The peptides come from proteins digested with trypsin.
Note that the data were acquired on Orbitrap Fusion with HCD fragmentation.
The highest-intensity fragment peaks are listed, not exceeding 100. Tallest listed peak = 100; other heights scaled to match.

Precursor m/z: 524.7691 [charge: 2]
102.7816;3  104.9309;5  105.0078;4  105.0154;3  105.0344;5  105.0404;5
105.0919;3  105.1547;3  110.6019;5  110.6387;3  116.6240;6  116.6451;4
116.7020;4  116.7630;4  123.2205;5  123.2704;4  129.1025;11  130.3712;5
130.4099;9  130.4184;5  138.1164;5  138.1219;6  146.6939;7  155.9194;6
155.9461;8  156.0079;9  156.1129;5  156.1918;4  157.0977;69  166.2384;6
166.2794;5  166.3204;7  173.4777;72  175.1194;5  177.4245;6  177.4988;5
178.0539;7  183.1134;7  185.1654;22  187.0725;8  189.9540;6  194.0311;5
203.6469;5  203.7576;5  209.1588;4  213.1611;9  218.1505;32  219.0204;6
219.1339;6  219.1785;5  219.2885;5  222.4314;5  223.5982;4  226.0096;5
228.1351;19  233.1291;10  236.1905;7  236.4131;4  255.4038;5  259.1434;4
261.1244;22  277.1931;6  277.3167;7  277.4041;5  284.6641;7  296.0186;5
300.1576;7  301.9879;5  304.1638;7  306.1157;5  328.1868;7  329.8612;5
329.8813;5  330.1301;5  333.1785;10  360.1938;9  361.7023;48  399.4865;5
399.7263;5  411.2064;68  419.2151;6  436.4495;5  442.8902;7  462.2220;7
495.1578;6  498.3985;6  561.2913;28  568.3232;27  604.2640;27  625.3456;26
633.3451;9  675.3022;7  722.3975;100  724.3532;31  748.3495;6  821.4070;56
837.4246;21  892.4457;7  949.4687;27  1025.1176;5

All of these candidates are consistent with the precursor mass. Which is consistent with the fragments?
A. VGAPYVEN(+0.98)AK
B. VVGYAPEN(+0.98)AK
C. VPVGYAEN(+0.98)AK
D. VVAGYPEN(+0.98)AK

Candidate A, VGAPYVEN(+0.98)AK.

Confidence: 0.98
Peak annotations: 129.1025 a2, 157.0977 b2, 218.1505 y2, 228.1351 b3, 333.1785 y3, 360.1938 internal PYV, 411.2064 y7(2+), 462.2220 y4, 561.2913 y5, 604.2640 internal PYVEN(+0.98), 675.3022 internal PYVEN(+0.98)A, 724.3532 y6, 821.4070 y7, 892.4457 y8, 949.4687 y9